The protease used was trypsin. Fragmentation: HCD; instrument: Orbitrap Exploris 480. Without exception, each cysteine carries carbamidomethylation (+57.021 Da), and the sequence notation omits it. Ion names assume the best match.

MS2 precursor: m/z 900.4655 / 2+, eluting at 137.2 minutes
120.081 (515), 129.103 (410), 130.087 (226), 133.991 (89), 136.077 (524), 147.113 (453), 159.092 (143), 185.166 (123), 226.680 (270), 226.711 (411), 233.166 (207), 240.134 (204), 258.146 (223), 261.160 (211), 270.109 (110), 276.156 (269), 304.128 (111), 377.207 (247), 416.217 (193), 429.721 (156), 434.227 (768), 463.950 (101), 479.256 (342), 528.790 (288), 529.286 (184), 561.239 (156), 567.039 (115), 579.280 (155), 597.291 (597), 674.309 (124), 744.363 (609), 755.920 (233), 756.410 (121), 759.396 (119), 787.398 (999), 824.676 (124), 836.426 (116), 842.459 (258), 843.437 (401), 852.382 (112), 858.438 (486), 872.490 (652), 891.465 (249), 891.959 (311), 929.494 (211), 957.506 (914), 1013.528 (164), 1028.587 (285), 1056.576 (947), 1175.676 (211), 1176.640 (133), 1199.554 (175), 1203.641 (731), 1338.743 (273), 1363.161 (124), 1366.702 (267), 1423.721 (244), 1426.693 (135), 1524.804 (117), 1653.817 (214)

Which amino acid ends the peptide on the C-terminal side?
Lysine, K.

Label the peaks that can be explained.
147.113 [y1] | 276.156 [y2] | 377.207 [y3] | 434.227 [y4] | 597.291 [y5] | 744.363 [y6] | 843.437 [y7] | 1013.528 [y9] | 755.920 [y13++] | 674.309 [b6] | 787.398 [b7] | 858.438 [b8] | 429.721 [b8++] | 957.506 [b9] | 479.256 [b9++] | 1056.576 [b10] | 528.790 [b10++] | 1203.641 [b11] | 1366.702 [b12] | 1423.721 [b13] | 1653.817 [b15] | 129.103 [y1-H2O] | 130.087 [y1-NH3] | 258.146 [y2-H2O] | 416.217 [y4-H2O] | 579.280 [y5-H2O] | 891.465 [parent-H2O++] | 891.959 [parent-NH3++] | 120.081 [F immonium] | 136.077 [Y immonium]

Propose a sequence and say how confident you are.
{"SSDRDLLAVVFYGTEK": "99%"}

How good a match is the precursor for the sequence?
The calculated m/z comes out at 900.4623, for an error of +3.5 ppm.

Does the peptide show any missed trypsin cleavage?
1 (after R4).